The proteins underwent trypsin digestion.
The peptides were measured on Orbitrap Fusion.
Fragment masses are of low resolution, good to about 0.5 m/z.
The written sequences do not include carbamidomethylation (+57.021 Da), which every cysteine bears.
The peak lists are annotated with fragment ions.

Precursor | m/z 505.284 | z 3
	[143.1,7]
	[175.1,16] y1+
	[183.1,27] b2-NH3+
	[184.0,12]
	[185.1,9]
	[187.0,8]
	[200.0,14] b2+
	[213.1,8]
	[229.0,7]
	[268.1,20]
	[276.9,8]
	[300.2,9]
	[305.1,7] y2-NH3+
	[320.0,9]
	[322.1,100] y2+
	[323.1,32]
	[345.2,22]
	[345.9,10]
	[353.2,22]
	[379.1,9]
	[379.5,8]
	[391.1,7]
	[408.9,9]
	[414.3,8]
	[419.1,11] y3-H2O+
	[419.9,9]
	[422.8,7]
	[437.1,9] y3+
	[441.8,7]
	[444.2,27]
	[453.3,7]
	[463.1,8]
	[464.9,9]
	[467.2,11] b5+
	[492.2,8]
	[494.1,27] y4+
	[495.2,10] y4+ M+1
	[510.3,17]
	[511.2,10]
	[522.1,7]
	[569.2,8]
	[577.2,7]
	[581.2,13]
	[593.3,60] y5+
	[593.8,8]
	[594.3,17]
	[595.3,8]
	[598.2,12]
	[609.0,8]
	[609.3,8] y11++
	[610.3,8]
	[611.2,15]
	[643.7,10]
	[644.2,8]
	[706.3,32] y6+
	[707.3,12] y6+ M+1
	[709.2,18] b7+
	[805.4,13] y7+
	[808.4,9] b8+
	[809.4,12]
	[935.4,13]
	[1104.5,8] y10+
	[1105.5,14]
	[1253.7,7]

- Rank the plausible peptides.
  AQPLGIEVIVGDFR
Confidence: 99%

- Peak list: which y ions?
  y1, y2, y3, y4, y5, y6, y7, y10 and y11.